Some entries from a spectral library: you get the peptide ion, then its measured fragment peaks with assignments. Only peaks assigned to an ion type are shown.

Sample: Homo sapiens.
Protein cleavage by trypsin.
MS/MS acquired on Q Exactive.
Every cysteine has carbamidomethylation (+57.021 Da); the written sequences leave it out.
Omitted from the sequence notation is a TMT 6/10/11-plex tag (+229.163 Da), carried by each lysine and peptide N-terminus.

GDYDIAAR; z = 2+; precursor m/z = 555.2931
112.087 : 38 = imm. R-NH3
115.087 : 51 = int. AA-CO
136.076 : 35 = imm. Y
143.081 : 25 = int. AA
157.108 : 21 = y1-H2O
158.092 : 142 = y1-NH3
175.119 : 441 = y1
185.128 : 22 = int. IA
229.130 : 108 = y2-NH3
230.170 : 206 = whole tag
246.156 : 40 = y2
251.103 : 15 = int. DY-CO
279.098 : 35 = int. DY
287.191 : 28 = b1
300.166 : 73 = y3-NH3
317.193 : 60 = y3
394.124 : 18 = int. DYD
402.218 : 208 = b2
413.250 : 26 = y4-NH3
430.277 : 502 = y4
528.278 : 17 = y5-NH3
537.286 : 20 = a3
545.304 : 26 = y5
565.281 : 87 = b3
680.308 : 999 = b4
708.368 : 219 = y6
765.396 : 36 = a5
793.392 : 242 = b5
823.393 : 29 = y7
836.435 : 35 = a6
864.430 : 188 = b6
Match probability: 99%